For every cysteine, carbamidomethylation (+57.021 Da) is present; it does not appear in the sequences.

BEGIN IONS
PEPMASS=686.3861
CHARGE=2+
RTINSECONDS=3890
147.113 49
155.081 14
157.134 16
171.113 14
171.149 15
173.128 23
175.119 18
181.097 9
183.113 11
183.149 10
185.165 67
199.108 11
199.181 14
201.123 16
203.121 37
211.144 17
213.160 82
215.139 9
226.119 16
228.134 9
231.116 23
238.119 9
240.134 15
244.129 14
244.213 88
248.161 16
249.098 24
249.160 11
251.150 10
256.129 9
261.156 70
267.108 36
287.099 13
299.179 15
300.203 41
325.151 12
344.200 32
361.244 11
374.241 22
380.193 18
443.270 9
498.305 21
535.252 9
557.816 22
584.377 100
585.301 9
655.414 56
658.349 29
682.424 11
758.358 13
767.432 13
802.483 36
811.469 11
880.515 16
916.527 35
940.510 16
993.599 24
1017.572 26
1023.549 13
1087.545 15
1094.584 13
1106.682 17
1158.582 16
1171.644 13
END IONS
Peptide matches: {"LSGPTNFAPLINK": "99%"}
Modifications: none
Precursor error: +1.3 ppm
Backbone bonds with an ion: 10 of 12
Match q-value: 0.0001
From protein: Copine, putative (EHI_192760, C4M916)
Protein positions: 148-160
Taxon: Entamoeba histolytica
Neutral mass: 1370.758 Da
Order taken from the database: L1-S2, P9-L10
Interpreted peaks:
147.113 y1
173.128 a2
183.113 b2-H2O
201.123 b2
238.119 internal GPT-H2O
240.134 b3-H2O
244.129 y2-NH3
256.129 internal GPT
261.156 y2
374.241 y3
557.816 y10^2
584.377 y5
655.414 y6
802.483 y7
916.527 y8
1017.572 y9
1094.584 b11-NH3
1171.644 y11
Looks chimeric with: VLMVVGGGDAAM[Oxidation]EEALHLTK, charge 3, m/z 686.35; its peaks: b2 213.160, y2 248.161, b3 344.200, y3 361.244, b4 443.270, y4 498.305, y6 682.424, y7 811.469, y8 940.510, y9 1087.545, y10 1158.582

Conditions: The sample under study is from Entamoeba histolytica HM-1:IMSS. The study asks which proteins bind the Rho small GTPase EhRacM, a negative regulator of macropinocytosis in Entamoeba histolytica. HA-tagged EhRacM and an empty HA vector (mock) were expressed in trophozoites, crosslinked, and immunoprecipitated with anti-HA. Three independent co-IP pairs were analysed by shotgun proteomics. Sample conditions: strain: HM-1:IMSS; material: trophozoites; genotype: empty vector (pEhEx-HA mock); treatment: DSP crosslinking; medium: BIS medium; extract: anti-HA co-immunoprecipitation eluate. The protein sample was treated with trypsin for digestion. The mass spectrometer used for acquisition was Orbitrap Fusion Lumos.